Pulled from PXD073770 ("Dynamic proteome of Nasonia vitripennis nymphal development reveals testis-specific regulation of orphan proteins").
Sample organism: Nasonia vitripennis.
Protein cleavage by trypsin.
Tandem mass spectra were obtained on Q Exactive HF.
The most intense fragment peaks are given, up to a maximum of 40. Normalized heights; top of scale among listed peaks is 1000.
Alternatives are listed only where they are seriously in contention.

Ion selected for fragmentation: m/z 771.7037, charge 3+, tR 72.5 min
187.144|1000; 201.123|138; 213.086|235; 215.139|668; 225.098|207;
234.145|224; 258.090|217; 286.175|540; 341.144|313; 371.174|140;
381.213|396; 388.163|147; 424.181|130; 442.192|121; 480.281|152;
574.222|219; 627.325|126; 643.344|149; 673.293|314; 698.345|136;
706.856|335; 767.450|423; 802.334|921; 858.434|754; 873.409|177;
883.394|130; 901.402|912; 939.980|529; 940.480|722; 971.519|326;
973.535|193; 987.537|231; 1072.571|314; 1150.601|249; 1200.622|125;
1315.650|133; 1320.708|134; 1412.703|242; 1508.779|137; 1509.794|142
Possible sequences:
  SHYGEVEVPDQTLSQYVFSK	99%
PTMs: none
Elemental formula: C104H153N25O35
Calculated mass: 2312.0961 Da
Precursor error: -2.9 ppm
Matched intensity: 56%
Bonds covered: 15 of 19
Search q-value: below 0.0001
Protein match: Luciferin 4-monooxygenase (100121108, A0A7M7G9N2)
Interpreted peaks: 201.123 = internal-LS, 213.086 = internal-PD, 225.098 = b2, 234.145 = y2, 341.144 = internal-PDQ, 381.213 = y3, 388.163 = b3, 442.192 = internal-PDQT, 480.281 = y4, 574.222 = b5, 643.344 = y5, 673.293 = b6, 698.345 = y12-NH3++, 706.856 = y12++, 802.334 = b7, 858.434 = y7, 873.409 = a8, 883.394 = b8-H2O, 901.402 = b8, 971.519 = y8, 1072.571 = y9, 1200.622 = y10, 1315.650 = y11, 1412.703 = y12
Probably co-isolated: TIAFPC[Carbamidomethyl]ISTGIYGYPQRPAAK/3 at m/z 771.07, with 215.139 = b2, 286.175 = b3, 767.450 = y7, 987.537 = y9, 1150.601 = y10, 1320.708 = y12, 1508.779 = y14